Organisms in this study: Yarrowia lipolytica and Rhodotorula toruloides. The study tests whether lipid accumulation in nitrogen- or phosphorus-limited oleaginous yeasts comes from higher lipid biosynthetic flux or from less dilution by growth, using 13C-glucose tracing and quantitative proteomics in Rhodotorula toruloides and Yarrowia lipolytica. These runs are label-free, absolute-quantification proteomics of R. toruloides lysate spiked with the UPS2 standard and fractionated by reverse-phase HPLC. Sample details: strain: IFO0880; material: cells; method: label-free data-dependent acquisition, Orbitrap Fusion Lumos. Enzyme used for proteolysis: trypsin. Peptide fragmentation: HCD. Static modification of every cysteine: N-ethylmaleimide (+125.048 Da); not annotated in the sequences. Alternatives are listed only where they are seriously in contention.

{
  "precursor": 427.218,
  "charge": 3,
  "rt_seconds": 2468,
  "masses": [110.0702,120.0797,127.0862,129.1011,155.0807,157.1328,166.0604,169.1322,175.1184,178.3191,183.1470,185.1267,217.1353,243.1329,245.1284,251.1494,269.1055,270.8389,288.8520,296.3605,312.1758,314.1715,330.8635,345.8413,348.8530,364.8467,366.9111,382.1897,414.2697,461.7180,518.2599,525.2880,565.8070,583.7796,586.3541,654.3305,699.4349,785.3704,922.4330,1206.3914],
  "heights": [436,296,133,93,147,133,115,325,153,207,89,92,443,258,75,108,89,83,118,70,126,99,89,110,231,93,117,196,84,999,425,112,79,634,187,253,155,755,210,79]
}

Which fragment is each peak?
175.1184 = y1, 312.1758 = y2, 525.2880 = y4, 654.3305 = y5, 785.3704 = y6, 922.4330 = y7, 461.7180 = y7++, 518.2599 = y8++, 345.8413 = y8+++, 583.7796 = y9++, 245.1284 = b2, 217.1353 = a2, 251.1494 = int. IH, 269.1055 = int. HM, 382.1897 = int. MIH, 110.0702 = imm H

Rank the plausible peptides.
IMIHMENVHR [very high]